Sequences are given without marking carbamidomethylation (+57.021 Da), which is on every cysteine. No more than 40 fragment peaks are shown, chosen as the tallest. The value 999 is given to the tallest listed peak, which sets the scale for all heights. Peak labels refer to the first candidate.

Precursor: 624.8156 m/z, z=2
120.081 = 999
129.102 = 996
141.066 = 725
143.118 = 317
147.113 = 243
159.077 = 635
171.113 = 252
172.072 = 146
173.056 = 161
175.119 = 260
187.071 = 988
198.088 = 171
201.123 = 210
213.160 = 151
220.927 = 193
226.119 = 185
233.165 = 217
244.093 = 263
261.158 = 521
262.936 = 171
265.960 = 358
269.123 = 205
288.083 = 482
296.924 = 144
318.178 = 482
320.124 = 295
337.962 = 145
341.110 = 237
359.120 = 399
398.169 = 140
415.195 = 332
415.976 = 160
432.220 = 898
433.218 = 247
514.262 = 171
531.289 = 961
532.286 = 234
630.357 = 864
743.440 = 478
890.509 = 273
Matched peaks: 147.113 -> y1, 261.158 -> y2, 318.178 -> y3, 432.220 -> y4, 531.289 -> y5, 630.357 -> y6, 743.440 -> y7, 890.509 -> y8, 187.071 -> b2, 244.093 -> b3, 359.120 -> b4, 129.102 -> y1-H2O, 415.195 -> y4-NH3, 514.262 -> y5-NH3, 341.110 -> b4-H2O, 159.077 -> a2, 172.072 -> int(NG), 173.056 -> int(DG), 213.160 -> int(LV), 288.083 -> int(DGD), 320.124 -> int(GDF), 120.081 -> immonium F
Proposed peptide: ADGDFLVVNGNK (confident, 99%)
Chemical formula: C54H85N15O19; Precursor error: +1.6 ppm; Order not fixed by the main ion series: A1-D2

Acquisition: The digestion used trypsin. Run on Q Exactive Plus, fragmented with HCD.